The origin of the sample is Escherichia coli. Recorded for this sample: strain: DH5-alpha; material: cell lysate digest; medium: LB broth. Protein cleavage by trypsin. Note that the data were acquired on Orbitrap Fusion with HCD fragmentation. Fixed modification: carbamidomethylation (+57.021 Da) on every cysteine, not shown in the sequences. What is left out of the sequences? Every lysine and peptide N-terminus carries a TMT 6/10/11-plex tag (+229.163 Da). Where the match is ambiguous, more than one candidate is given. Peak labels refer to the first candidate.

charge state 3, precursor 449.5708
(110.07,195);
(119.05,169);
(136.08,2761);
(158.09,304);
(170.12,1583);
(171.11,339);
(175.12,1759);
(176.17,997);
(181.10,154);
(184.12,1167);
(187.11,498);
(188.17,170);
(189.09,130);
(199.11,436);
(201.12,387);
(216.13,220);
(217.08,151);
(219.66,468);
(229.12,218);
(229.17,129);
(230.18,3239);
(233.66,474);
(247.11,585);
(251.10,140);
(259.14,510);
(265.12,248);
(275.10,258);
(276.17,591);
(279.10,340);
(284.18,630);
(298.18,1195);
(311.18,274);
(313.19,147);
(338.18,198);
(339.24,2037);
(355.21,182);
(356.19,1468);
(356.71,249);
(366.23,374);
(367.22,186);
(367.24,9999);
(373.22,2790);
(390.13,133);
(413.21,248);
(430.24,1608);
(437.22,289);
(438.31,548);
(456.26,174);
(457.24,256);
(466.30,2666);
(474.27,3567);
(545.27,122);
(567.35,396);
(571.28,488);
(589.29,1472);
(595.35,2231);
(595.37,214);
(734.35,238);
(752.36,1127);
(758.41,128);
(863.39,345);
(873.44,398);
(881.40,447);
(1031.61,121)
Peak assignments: 367.24 = b1 | 474.27 = y4 | 373.22 = y3 | 136.08 = immonium Y | 466.30 = b2 | 595.35 = b3 | 339.24 = a1 | 175.12 = y1 | 589.29 = y5 | 356.19 = y3-NH3 | 298.18 = b3 2+ | 184.12 = b1 2+ | 752.36 = y6 | 276.17 = y2 | 438.31 = a2 | 259.14 = y2-NH3 | 187.11 = y3 2+ | 571.28 = y5-H2O | 233.66 = b2 2+ | 881.40 = y7 | 199.11 = int TP | 873.44 = b5 | 567.35 = a3 | 201.12 = int VE-CO | 863.39 = y7-H2O | 279.10 = int YD | 171.11 = int TP-CO | 158.09 = y1-NH3 | 437.22 = b5 2+ | 457.24 = y4-NH3 | 734.35 = y6-H2O | 229.12 = int VE | 110.07 = immonium H | 355.21 = y3-H2O | 456.26 = y4-H2O | 181.10 = int TP-H2O | 217.08 = int DT | 251.10 = int YD-CO | 189.09 = int DT-CO | 758.41 = b4
Peptide call: HVEYDTPTR
Probability correct: 99%
PTMs: only the fixed ones
Formula: C56[13C]4H92N15[15N]O19
Mass error: +5.7 ppm
Share of listed intensity explained: 77%
Source protein: Elongation factor Tu (tufA, P0A6N3)
Taxon: Escherichia coli
Cleavage: one end was not made by the enzyme